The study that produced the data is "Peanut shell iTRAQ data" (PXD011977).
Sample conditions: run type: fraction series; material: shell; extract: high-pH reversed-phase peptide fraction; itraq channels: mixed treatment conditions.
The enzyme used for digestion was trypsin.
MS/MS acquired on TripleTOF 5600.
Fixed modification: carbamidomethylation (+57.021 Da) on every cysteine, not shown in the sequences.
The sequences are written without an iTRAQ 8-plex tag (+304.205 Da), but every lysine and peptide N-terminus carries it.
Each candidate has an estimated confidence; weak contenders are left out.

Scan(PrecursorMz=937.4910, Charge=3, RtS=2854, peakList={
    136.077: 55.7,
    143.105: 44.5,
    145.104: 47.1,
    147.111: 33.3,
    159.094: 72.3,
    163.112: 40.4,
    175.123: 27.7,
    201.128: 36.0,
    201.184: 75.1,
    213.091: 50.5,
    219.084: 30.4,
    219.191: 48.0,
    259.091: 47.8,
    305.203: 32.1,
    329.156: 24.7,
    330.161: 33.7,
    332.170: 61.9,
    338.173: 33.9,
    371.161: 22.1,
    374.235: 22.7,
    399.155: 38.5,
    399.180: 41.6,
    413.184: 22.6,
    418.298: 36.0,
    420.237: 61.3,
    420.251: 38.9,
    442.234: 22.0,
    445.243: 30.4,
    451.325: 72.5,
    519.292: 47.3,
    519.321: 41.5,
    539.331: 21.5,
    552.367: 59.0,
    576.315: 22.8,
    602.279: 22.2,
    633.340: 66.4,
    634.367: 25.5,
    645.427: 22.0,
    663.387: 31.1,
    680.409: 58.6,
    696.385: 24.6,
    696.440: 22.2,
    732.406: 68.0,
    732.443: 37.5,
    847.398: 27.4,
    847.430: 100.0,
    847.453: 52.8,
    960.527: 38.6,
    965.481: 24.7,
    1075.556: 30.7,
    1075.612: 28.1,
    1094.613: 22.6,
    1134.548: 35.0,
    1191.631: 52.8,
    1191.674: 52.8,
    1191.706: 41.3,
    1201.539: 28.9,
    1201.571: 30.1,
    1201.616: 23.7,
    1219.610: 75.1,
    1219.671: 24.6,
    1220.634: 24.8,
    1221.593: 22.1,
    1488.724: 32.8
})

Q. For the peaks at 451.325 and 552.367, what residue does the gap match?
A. The separation is 101.042, consistent with threonine (T) at residue mass 101.048.

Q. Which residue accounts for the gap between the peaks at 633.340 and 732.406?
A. The difference is 99.066, which corresponds to valine (V), residue mass 99.068.

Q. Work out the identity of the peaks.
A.
451.325	y1
552.367	y2
1094.613	y6
1191.674	y7
696.385	y9 2+
420.237	b1
633.340	b4
732.406	b5
847.453	b6
960.527	b7
1075.556	b8
1219.610	b10
663.387	y3-NH3
1201.616	b10-H2O
1488.724	b13-H2O
159.094	imm W

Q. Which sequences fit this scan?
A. DVGGVDLDSGISSLPDWIQTK 0.99

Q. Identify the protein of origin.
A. Metaxin (Ahy_A01g001548, A0A445ENP2), residues 78 to 98 (other genes whose proteins hold it: 1).

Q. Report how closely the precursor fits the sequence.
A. Error -15.9 ppm vs. calculated m/z 937.5059.

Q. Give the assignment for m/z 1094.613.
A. m/z: 1094.613 | Ion: y6 | Description: the last 6 residues (DWIQTK), charge 1+